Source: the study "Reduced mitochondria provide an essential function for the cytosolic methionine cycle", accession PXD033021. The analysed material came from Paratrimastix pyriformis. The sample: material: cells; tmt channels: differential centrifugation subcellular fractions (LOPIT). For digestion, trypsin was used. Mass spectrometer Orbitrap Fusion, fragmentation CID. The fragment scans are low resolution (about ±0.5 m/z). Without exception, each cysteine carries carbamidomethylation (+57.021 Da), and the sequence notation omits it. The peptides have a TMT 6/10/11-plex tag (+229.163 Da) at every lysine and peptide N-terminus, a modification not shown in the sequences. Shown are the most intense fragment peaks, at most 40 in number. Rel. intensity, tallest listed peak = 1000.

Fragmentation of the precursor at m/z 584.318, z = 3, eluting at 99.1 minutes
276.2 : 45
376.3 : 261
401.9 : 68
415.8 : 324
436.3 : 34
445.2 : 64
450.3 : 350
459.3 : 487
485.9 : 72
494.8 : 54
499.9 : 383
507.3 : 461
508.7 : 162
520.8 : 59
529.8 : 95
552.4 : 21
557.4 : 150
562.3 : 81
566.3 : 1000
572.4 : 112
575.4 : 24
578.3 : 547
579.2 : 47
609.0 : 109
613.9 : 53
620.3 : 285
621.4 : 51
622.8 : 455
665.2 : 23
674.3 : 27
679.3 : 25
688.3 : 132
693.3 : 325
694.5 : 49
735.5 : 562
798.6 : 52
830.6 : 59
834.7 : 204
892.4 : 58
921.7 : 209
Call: ANFMHSVDLMK - 99%
Theoretical neutral mass: 1749.9312 Da | Bonds covered: 8 of 10 | Protein match: Narbonolide/10-deoxymethynolide synthase PikA1 (PAPYR_8948, A0ABQ8U9J5) | Protein's organism: Paratrimastix pyriformis | Measured neutral mass: 1749.932 Da | Order not shown by the fragments: A1-F3
Labelled peaks: 566.3: b8^2; 735.5: y4; 578.3: prec-H2O^3; 459.3: b6^2; 507.3: y2; 622.8: b9^2; 499.9: b7-H2O^2; 450.3: b6-H2O^2; 693.3: b4; 415.8: b5^2; 620.3: y3; 376.3: y1; 921.7: y6; 834.7: y5; 508.7: b7^2; 557.4: b8-H2O^2; 688.3: b10^2; 529.8: y7^2; 562.3: b3; 830.6: b5; 520.8: y7-H2O^2; 613.9: b9-H2O^2; 621.4: y3 iso1